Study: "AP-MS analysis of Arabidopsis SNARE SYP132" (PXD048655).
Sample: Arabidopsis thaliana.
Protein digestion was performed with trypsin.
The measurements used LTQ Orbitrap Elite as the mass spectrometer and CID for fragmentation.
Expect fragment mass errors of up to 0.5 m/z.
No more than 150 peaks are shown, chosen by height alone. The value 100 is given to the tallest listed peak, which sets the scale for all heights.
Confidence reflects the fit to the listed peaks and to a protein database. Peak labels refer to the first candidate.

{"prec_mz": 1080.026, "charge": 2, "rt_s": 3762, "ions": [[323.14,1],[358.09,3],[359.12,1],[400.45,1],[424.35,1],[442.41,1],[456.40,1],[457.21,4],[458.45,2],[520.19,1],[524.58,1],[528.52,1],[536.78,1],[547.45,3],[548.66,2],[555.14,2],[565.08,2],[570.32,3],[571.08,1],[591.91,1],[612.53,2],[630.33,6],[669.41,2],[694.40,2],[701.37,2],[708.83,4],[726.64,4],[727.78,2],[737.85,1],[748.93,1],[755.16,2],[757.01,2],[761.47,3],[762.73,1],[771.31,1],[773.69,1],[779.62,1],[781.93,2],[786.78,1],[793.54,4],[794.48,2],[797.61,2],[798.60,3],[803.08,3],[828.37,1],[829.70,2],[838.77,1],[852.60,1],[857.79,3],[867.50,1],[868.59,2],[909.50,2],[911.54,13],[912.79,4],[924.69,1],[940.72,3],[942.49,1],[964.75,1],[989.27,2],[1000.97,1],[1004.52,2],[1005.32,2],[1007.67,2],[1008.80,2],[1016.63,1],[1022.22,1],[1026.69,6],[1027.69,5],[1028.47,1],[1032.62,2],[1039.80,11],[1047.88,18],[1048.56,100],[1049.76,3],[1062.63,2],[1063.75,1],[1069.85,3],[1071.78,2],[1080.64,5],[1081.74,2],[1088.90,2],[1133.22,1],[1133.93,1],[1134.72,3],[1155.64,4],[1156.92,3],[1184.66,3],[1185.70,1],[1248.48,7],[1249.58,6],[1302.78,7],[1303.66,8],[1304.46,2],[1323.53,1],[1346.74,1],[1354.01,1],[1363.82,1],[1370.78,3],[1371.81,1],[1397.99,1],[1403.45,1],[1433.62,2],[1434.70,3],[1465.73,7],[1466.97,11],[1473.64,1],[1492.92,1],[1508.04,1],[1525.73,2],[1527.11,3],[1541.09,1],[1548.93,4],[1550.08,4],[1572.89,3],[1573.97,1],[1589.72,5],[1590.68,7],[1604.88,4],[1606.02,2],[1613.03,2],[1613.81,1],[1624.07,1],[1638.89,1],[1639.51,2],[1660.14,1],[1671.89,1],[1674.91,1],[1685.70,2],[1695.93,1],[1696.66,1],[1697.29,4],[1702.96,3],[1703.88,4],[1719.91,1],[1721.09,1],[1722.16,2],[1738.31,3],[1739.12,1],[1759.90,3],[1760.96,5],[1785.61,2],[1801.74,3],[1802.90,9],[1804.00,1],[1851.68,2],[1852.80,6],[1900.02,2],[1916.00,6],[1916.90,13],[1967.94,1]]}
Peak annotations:
358.09 y3 +NPK
457.21 y4 +V
570.32 y5 +I
669.41 y6 +V
726.64 y7 +G
797.61 y8 +A
911.54 y9 +N
1026.69 y10 +D
1155.64 y11 +E
1302.78 y12 +F
1465.73 y13 +Y
1759.90 y15 +FM[+15.9949]
547.45 b5
694.40 b6 +M[+15.9949]
1004.52 b8 +YF
1248.48 b10 +ED
1589.72 b14
1702.96 b15 +I
1801.74 b16 +V
727.78 y7 isotope
1027.69 y10 isotope
1249.58 b10 isotope
1703.88 b15 isotope
Ranking:
1) KDGVFM[+15.9949]YFEDNAGVIVNPK, 99%
Mods: oxidation on M6; Calculated mass: 2158.0405 Da; Share of listed intensity explained: 20%; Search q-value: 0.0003